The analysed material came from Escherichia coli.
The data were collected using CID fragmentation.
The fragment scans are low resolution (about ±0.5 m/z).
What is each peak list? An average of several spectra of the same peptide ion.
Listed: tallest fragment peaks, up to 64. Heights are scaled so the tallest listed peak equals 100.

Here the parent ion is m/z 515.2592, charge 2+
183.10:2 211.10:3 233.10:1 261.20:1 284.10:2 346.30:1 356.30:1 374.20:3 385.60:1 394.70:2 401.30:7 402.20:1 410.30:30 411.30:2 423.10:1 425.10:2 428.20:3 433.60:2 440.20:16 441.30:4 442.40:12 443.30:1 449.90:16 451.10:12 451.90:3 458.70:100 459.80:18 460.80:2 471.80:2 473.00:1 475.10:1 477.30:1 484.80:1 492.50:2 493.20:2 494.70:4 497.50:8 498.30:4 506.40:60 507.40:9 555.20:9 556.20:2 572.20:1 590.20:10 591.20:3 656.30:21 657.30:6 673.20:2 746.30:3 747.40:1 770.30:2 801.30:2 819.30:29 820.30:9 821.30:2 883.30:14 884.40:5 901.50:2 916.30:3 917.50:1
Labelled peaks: 440.20 [y3]; 555.20 [y4]; 656.30 [y5]; 819.30 [y6]; 410.30 [y6²⁺]; 916.30 [y7]; 458.70 [y7²⁺]; 211.10 [b2]; 374.20 [b3]; 590.20 [b5]; 746.30 [b6]; 883.30 [b7]; 442.40 [b7²⁺]; 506.40 [parent-H2O²⁺]; 441.30 [y3+i]; 556.20 [y4+i]; 591.20 [b5+i]; 657.30 [y5+i]; 747.40 [b6+i]; 820.30 [y6+i]; 884.40 [b7+i]
Possible peptides:
- LPYTDRHQ [very high]
Share of listed intensity explained: 72%
Cleavages seen: 7 of 7